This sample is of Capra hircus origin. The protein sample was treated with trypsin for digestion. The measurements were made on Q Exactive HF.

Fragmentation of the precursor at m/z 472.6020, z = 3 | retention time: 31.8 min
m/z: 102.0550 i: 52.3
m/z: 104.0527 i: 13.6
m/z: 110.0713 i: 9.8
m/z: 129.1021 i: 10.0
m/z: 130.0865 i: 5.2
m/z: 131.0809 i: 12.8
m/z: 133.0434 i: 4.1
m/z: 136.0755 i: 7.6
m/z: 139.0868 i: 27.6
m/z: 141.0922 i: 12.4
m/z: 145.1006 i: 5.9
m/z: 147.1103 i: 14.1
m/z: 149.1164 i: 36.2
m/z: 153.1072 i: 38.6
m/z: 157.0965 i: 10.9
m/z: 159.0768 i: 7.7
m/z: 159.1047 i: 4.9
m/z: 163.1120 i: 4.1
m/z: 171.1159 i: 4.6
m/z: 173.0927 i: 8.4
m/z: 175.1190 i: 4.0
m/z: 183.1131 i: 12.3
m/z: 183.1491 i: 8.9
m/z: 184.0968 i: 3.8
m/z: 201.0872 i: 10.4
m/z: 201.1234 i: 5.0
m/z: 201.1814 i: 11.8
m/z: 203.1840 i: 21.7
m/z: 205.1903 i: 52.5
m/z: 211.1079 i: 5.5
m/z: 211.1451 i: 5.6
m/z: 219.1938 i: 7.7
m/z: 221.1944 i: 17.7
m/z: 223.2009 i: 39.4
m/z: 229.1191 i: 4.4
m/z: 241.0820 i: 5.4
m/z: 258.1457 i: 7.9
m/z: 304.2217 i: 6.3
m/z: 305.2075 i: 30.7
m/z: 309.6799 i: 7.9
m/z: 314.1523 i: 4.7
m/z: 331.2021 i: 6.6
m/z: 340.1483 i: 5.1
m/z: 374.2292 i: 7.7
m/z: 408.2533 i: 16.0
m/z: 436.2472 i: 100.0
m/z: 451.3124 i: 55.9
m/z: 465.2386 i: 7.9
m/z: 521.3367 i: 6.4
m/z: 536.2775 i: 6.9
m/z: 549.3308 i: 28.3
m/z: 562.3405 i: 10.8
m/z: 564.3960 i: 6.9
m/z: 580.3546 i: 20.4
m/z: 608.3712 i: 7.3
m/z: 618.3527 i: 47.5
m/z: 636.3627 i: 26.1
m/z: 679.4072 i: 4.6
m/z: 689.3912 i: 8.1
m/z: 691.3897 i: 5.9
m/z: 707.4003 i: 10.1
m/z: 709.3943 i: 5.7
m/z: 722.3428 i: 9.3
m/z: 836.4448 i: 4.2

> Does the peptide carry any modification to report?
Yes, the peptide is modified: an iTRAQ 8-plex tag on the N-terminus and an iTRAQ 8-plex tag on K7.

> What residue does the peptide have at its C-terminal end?
Residue: lysine (K).

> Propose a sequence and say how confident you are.
[iTRAQ8plex]-MLSAEEK[iTRAQ8plex]
How sure: 99%

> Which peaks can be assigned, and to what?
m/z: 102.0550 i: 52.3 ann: E immonium
m/z: 104.0527 i: 13.6 ann: M immonium
m/z: 110.0713 i: 9.8 ann: unknown
m/z: 129.1021 i: 10.0 ann: unknown
m/z: 130.0865 i: 5.2 ann: unknown
m/z: 131.0809 i: 12.8 ann: unknown
m/z: 133.0434 i: 4.1 ann: unknown
m/z: 136.0755 i: 7.6 ann: unknown
m/z: 139.0868 i: 27.6 ann: unknown
m/z: 141.0922 i: 12.4 ann: unknown
m/z: 145.1006 i: 5.9 ann: unknown
m/z: 147.1103 i: 14.1 ann: unknown
m/z: 149.1164 i: 36.2 ann: unknown
m/z: 153.1072 i: 38.6 ann: unknown
m/z: 157.0965 i: 10.9 ann: unknown
m/z: 159.0768 i: 7.7 ann: unknown
m/z: 159.1047 i: 4.9 ann: unknown
m/z: 163.1120 i: 4.1 ann: unknown
m/z: 171.1159 i: 4.6 ann: unknown
m/z: 173.0927 i: 8.4 ann: unknown
m/z: 175.1190 i: 4.0 ann: unknown
m/z: 183.1131 i: 12.3 ann: unknown
m/z: 183.1491 i: 8.9 ann: unknown
m/z: 184.0968 i: 3.8 ann: unknown
m/z: 201.0872 i: 10.4 ann: unknown
m/z: 201.1234 i: 5.0 ann: unknown
m/z: 201.1814 i: 11.8 ann: unknown
m/z: 203.1840 i: 21.7 ann: unknown
m/z: 205.1903 i: 52.5 ann: unknown
m/z: 211.1079 i: 5.5 ann: unknown
m/z: 211.1451 i: 5.6 ann: unknown
m/z: 219.1938 i: 7.7 ann: unknown
m/z: 221.1944 i: 17.7 ann: unknown
m/z: 223.2009 i: 39.4 ann: unknown
m/z: 229.1191 i: 4.4 ann: unknown
m/z: 241.0820 i: 5.4 ann: unknown
m/z: 258.1457 i: 7.9 ann: unknown
m/z: 304.2217 i: 6.3 ann: unknown
m/z: 305.2075 i: 30.7 ann: tag ion
m/z: 309.6799 i: 7.9 ann: unknown
m/z: 314.1523 i: 4.7 ann: unknown
m/z: 331.2021 i: 6.6 ann: unknown
m/z: 340.1483 i: 5.1 ann: unknown
m/z: 374.2292 i: 7.7 ann: unknown
m/z: 408.2533 i: 16.0 ann: a1
m/z: 436.2472 i: 100.0 ann: b1
m/z: 451.3124 i: 55.9 ann: y1
m/z: 465.2386 i: 7.9 ann: unknown
m/z: 521.3367 i: 6.4 ann: a2
m/z: 536.2775 i: 6.9 ann: unknown
m/z: 549.3308 i: 28.3 ann: b2
m/z: 562.3405 i: 10.8 ann: y2-H2O
m/z: 564.3960 i: 6.9 ann: unknown
m/z: 580.3546 i: 20.4 ann: y2
m/z: 608.3712 i: 7.3 ann: a3
m/z: 618.3527 i: 47.5 ann: b3-H2O
m/z: 636.3627 i: 26.1 ann: b3
m/z: 679.4072 i: 4.6 ann: a4
m/z: 689.3912 i: 8.1 ann: b4-H2O
m/z: 691.3897 i: 5.9 ann: y3-H2O
m/z: 707.4003 i: 10.1 ann: b4
m/z: 709.3943 i: 5.7 ann: y3
m/z: 722.3428 i: 9.3 ann: unknown
m/z: 836.4448 i: 4.2 ann: b5

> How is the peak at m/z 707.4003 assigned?
m/z 707.4003: b4, the first 4 residues (MLSA), charge 1+.

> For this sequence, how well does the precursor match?
Computed m/z 472.6057, giving -7.7 ppm error.

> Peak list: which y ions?
y1, y2 and y3.